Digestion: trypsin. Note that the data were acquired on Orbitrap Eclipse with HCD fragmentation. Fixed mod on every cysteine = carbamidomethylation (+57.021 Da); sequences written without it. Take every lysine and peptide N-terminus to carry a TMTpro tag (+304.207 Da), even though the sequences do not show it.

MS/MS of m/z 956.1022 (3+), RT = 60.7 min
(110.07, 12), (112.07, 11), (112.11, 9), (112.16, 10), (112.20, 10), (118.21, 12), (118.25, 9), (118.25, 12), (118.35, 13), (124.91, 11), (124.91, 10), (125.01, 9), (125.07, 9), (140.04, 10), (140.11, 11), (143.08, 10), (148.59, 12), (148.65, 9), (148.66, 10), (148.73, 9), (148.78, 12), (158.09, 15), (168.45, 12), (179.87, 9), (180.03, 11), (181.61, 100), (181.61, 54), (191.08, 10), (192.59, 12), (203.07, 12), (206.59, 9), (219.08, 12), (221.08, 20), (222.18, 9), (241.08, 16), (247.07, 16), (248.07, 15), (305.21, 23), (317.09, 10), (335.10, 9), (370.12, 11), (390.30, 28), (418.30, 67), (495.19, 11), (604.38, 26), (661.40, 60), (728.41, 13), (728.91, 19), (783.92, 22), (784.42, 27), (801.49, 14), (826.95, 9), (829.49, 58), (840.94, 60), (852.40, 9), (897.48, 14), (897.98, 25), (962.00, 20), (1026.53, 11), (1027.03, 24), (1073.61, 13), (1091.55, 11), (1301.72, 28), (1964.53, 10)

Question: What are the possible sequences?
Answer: IWGPAPFIDHQNIEEECSSMDS (0.99)

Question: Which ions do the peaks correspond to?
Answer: immonium H at 110.07 | y2-H2O+ at 203.07 | y2+ at 221.08 | intact tag at 305.21 | internal-CSS-H2O at 317.09 | internal-CSS at 335.10 | a1+ at 390.30 | b1+ at 418.30 | internal-DHQN at 495.19 | b2+ at 604.38 | b3+ at 661.40 | b11++ at 783.92 | b11++ isotope at 784.42 | a5+ at 801.49 | b5+ at 829.49 | b12++ at 840.94 | b13++ at 897.48 | b13++ isotope at 897.98 | b14++ at 962.00 | b15++ at 1026.53 | b15++ isotope at 1027.03 | b7+ at 1073.61 | b9+ at 1301.72

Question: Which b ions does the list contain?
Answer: b1, b2, b3, b5, b7, b9, b11, b12, b13, b14 and b15.

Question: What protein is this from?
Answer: WD repeat-containing protein 26 (WDR26, Q9H7D7), residues 640 to 661.

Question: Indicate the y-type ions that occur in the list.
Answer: y2.